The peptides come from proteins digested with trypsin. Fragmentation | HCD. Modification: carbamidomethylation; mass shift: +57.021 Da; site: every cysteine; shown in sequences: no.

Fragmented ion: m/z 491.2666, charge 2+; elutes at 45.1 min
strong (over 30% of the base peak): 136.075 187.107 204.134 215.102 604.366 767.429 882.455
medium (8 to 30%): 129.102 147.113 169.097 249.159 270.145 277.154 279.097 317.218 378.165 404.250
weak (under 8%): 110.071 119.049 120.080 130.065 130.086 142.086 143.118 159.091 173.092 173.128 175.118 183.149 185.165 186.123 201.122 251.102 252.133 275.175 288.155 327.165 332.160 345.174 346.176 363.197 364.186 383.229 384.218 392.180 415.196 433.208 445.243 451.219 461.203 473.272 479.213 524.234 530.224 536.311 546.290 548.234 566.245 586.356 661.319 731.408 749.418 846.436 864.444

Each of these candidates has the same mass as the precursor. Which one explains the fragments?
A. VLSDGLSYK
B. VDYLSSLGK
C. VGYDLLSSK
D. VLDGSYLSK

B, namely VDYLSSLGK. Compare the matched b and y ions: 2 for A, 10 for B, 2 for C and 2 for D.

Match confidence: confident, 99%
Fragment assignments:
- y1-H2O, 129.102
- y1-NH3, 130.086
- imm(Y), 136.075
- y1, 147.113
- int LS-CO, 173.128
- y2-H2O, 186.123
- a2, 187.107
- int LS, 201.122
- y2, 204.134
- b2, 215.102
- int YL-CO, 249.159
- int DY-CO, 251.102
- int LSS-H2O, 270.145
- int YL, 277.154
- int DY, 279.097
- int LSS, 288.155
- y3, 317.218
- int SSLG, 345.174
- int YLS-H2O, 346.176
- int YLS, 364.186
- b3, 378.165
- y7++, 384.218
- int DYL, 392.180
- y4, 404.250
- int YLSS, 451.219
- y5-H2O, 473.272
- int DYLS, 479.213
- y6-H2O, 586.356
- y6, 604.366
- y7-H2O, 749.418
- y7, 767.429
- y8-H2O, 864.444
- y8, 882.455